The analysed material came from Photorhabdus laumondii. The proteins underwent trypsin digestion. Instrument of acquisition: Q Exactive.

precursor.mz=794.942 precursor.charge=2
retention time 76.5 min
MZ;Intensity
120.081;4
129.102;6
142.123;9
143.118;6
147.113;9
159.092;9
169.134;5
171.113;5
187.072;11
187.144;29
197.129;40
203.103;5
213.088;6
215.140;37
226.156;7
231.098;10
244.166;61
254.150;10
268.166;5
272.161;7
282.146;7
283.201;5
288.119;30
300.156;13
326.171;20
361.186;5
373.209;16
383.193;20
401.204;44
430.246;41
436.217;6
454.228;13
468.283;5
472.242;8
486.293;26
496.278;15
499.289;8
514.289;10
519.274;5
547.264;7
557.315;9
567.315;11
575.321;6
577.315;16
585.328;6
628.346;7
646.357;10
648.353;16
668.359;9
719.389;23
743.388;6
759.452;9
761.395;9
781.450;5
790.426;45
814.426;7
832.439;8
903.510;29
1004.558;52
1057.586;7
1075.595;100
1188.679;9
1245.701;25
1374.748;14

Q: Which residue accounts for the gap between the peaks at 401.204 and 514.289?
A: Difference 113.085, in line with leucine or isoleucine (L/I) (residue mass 113.084).

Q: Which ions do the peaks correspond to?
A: [(147.113, "y1 +K"), (244.166, "y2 +P"), (430.246, "y3 +W"), (577.315, "y4 +F"), (648.353, "y5 +A"), (719.389, "y6 +A"), (790.426, "y7 +A"), (903.510, "y8 +L"), (1004.558, "y9 +T"), (1075.595, "y10 +A"), (1188.679, "y11 +I"), (1245.701, "y12 +G"), (1374.748, "y13 +E"), (215.140, "b2 +LT"), (401.204, "b4 +EG"), (514.289, "b5 +I"), (585.328, "b6 +A"), (129.102, "y1-H2O"), (226.156, "y2-H2O"), (1057.586, "y10-H2O"), (197.129, "b2-H2O"), (326.171, "b3-H2O"), (383.193, "b4-H2O"), (496.278, "b5-H2O"), (567.315, "b6-H2O"), (668.359, "b7-H2O"), (781.450, "b8-H2O"), (187.144, "a2"), (373.209, "a4"), (486.293, "a5"), (143.118, "internal-GI-CO"), (171.113, "internal-GI"), (187.072, "internal-EG"), (203.103, "internal-TE-CO"), (213.088, "internal-TE-H2O"), (231.098, "internal-TE"), (282.146, "internal-EGI-H2O"), (288.119, "internal-TEG"), (300.156, "internal-EGI"), (361.186, "internal-AAAF"), (120.081, "Imm-F"), (159.092, "Imm-W")]

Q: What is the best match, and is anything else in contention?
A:
1. LTEGIATLAAAFWPK: firm

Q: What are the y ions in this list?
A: y1, y2, y3, y4, y5, y6, y7, y8, y9, y10, y11, y12 and y13.

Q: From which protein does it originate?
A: Phosphoenolpyruvate synthase (ppsA, A0A6L9JID2), residues 560 to 574.

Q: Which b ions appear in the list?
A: b2, b4, b5 and b6.

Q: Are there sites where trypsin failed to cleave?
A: Count: 0.